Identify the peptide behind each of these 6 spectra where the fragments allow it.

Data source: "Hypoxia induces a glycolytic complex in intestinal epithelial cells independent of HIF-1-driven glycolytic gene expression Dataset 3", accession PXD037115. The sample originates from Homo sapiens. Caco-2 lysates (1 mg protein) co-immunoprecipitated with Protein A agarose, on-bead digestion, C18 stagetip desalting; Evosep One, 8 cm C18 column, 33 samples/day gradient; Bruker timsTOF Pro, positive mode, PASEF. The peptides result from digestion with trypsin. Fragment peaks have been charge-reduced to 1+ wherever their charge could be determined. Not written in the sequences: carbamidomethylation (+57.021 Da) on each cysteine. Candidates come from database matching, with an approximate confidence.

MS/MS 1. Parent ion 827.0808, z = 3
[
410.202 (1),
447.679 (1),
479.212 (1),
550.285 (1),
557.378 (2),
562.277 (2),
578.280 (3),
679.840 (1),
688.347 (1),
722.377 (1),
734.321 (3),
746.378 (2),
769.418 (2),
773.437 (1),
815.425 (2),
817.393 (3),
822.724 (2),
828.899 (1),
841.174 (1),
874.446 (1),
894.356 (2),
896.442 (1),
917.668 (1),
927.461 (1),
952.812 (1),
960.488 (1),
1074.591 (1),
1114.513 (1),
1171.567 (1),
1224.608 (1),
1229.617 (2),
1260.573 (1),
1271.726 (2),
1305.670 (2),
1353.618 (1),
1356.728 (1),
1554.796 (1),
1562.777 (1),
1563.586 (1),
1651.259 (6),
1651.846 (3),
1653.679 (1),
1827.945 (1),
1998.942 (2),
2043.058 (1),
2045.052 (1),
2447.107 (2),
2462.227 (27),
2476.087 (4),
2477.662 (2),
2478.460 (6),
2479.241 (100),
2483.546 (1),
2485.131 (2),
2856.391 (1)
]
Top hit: QNLSKEELIAELQDCEGLIVR, carrying a sodium ion in place of a proton (+21.982 Da) at an undetermined site
Confidence in the match: possible
Fragment assignments: y5 at 557.38, y11 at 1353.62, b14++ at 817.39, prec at 2479.24

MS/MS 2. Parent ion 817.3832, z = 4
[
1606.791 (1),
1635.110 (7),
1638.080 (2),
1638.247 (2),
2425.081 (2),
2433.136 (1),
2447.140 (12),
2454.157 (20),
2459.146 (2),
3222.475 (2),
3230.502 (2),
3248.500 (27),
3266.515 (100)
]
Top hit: QQTQHAVEGDCDIHVLKQDGQFSVLFTK plus a calcium ion in place of two protons (+37.947 Da), site not determined
Confidence in the match: possible
Fragment assignments: prec at 3266.52

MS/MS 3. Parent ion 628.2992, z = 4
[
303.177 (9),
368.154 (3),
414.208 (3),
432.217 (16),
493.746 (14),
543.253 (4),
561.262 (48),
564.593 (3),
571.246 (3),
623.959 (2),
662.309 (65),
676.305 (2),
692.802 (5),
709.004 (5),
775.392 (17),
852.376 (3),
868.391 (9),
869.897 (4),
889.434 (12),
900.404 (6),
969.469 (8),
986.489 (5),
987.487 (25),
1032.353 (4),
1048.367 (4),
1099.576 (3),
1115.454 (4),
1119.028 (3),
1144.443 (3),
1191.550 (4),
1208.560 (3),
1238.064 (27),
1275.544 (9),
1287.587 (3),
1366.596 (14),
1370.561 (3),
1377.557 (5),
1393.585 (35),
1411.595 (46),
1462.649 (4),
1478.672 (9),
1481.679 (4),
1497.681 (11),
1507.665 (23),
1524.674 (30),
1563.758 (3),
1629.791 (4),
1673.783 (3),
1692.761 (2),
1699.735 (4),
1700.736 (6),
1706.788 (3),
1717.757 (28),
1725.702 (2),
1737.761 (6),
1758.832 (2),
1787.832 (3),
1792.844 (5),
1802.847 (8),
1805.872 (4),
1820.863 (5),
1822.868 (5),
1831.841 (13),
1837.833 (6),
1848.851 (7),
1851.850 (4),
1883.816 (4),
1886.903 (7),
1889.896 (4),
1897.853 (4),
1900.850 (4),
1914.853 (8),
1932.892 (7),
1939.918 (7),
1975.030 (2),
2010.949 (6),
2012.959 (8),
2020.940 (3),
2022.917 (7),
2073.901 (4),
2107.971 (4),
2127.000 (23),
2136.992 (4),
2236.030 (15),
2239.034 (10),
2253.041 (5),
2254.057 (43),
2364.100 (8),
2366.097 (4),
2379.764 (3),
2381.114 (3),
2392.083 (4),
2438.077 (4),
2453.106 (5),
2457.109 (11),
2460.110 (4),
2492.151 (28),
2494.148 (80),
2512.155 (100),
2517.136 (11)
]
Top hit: EQQNAFYEILHLPNLTEEQR, carrying a potassium ion in place of a proton (+37.956 Da) at an undetermined site
Confidence in the match: probable
Protein match: Immunoglobulin G-binding protein A (spa, P38507) | Location: 277-296 | Protein's organism: Staphylococcus aureus
Fragment assignments: y2 at 303.18, y3 at 432.22, y4 at 561.26, y5 at 662.31, y6 at 775.39, y7 at 889.43, y8 at 986.49, y8++ at 493.75, y9 at 1099.58, y13 at 1629.79, y14 at 1792.84, y15 at 1939.92, y16 at 2010.95, y17+++ at 709.00, y18 at 2253.04, y19 at 2381.11, b5 at 571.25, b8 at 1048.37, b11 at 1411.60, b12 at 1524.67, b14++ at 868.39, b15 at 1848.85, y3-H2O at 414.21, y4-H2O at 543.25, y8-NH3 at 969.47, y17-NH3 at 2107.97, y18-NH3 at 2236.03, y19-NH3 at 2364.10, b3-H2O at 368.15, b9-NH3 at 1144.44, b11-H2O at 1393.59, b12-NH3 at 1507.67, b14-H2O at 1717.76, b15-NH3 at 1831.84, b16-NH3 at 1932.89, a15 at 1820.86

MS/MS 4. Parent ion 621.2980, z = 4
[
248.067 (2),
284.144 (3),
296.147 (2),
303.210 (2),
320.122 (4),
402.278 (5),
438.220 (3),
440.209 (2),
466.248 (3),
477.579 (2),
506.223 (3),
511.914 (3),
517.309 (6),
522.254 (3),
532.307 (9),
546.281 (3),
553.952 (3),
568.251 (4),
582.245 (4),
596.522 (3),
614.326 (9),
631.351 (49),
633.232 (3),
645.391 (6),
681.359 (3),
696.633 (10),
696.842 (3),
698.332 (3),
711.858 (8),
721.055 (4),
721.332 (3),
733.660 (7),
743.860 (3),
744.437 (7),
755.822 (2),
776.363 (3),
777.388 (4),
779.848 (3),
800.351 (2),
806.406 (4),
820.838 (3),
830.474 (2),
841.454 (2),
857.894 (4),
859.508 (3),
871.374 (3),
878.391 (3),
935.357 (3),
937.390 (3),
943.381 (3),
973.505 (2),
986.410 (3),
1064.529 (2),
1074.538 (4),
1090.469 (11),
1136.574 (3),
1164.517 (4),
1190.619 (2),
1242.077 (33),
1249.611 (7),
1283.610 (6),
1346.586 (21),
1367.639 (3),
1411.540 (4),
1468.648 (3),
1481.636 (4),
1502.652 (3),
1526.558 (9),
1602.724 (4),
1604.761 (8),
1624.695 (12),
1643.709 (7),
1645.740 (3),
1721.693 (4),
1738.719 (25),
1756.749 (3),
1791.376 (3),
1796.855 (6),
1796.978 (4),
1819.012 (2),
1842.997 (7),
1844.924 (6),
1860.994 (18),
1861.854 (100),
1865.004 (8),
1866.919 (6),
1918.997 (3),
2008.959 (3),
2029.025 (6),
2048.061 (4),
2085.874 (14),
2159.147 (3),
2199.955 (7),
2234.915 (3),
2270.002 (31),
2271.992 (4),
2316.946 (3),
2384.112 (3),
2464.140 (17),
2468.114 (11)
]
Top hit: VIAINVDDPDAANYNDINDVKR + a potassium ion in place of a proton (+37.956 Da) (site open)
Confidence in the match: probable
Protein match: Inorganic pyrophosphatase (PPA1, Q15181) | Location: 156-177 | Protein's organism: Homo sapiens
Fragment assignments: y2 at 303.21, y3 at 402.28, y4 at 517.31, y5 at 631.35, y6 at 744.44, y8 at 973.51, y9 at 1136.57, y12++ at 696.84, y14 at 1604.76, y17++ at 986.41, y18 at 2085.87, y19+++ at 733.66, y20 at 2270.00, y20++++ at 568.25, y21++++ at 596.52, b8 at 878.39, b10 at 1090.47, b13 at 1346.59, b16 at 1738.72, y5-NH3 at 614.33, y7-H2O at 841.45, b16-NH3 at 1721.69, internal YNDI at 506.22

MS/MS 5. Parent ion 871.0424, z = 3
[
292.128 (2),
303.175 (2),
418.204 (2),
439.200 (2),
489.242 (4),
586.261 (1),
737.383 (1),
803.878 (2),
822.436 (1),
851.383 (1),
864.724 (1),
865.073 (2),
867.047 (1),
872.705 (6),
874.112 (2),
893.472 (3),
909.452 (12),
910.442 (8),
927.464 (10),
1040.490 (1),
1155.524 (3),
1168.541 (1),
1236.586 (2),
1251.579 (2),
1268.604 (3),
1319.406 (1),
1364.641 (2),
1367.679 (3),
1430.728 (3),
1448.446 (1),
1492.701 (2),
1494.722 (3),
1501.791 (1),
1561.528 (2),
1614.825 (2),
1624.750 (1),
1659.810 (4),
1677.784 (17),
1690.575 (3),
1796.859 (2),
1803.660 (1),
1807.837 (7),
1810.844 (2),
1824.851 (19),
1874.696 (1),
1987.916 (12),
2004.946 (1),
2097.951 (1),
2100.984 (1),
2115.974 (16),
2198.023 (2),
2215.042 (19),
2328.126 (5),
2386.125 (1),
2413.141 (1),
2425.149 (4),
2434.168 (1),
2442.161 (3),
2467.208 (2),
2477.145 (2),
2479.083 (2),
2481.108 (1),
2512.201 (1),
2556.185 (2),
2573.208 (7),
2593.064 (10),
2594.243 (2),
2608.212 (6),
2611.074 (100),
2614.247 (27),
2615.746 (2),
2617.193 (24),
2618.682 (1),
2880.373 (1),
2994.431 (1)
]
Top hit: EEFASTCPDDEEIELAYEQVAK, carrying a potassium ion in place of a proton (+37.956 Da) at an undetermined site
Confidence in the match: unlikely
Fragment assignments: y6 at 737.38, b11 at 1319.41, b12 at 1448.45, b13 at 1561.53, b14 at 1690.58, b15 at 1803.66, b16 at 1874.70, prec at 2611.07

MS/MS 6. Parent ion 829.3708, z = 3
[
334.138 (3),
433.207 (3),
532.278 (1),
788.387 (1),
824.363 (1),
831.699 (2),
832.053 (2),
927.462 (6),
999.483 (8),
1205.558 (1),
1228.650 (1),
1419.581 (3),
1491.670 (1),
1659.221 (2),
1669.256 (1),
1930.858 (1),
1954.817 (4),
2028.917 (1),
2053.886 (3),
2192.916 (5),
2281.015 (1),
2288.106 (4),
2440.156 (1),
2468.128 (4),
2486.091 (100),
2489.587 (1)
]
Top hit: GFEVVYMTEPIDEYCVQQLK plus a calcium ion in place of two protons (+37.947 Da), site not determined
Confidence in the match: possible
Fragment assignments: y15 at 1954.82, y16 at 2053.89, b3 at 334.14, b4 at 433.21, b5 at 532.28, b12 at 1419.58, prec at 2486.09